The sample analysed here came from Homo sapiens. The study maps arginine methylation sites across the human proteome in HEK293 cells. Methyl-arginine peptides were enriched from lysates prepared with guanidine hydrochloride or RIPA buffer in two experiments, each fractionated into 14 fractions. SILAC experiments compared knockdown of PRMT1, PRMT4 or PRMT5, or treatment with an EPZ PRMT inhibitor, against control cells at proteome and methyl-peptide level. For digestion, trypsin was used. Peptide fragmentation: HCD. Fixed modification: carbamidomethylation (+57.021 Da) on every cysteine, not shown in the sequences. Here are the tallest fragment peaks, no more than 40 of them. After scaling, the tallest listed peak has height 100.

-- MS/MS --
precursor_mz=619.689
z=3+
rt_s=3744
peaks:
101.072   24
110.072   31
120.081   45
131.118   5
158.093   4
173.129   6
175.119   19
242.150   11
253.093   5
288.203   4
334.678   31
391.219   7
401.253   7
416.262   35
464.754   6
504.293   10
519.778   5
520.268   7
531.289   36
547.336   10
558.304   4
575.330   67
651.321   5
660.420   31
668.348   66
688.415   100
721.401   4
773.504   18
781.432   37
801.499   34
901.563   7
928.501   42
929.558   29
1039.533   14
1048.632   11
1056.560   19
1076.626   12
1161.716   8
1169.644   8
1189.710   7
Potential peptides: {"RLAYAIIQFLHDQLR": "almost certain"}
PTMs: none | Source protein: Small glutamine-rich tetratricopeptide repeat-containing protein alpha (SGTA, O43765) | Residues: 6-20 | Taxon: Homo sapiens | Neutral mass: 1856.045 Da
Peak assignments:
101.072 imm. Q
110.072 imm. H
120.081 imm. F
158.093 y_1-NH3
175.119 y_1
242.150 internal IQ
253.093 internal HD
288.203 y_2
334.678 y_5^2+
391.219 y_6^2+
401.253 b_7^2+
416.262 y_3
464.754 y_7^2+
504.293 b_4
519.778 y_8-H2O^2+
520.268 y_8-NH3^2+
531.289 y_4
547.336 a_5
558.304 b_5-NH3
575.330 b_5
651.321 y_5-NH3
660.420 a_6
668.348 y_5
688.415 b_6
721.401 b_12^2+
773.504 a_7
781.432 y_6
801.499 b_7
901.563 a_8
928.501 y_7
929.558 b_8
1039.533 y_8-NH3
1048.632 a_9
1056.560 y_8
1076.626 b_9
1161.716 a_10
1169.644 y_9
1189.710 b_10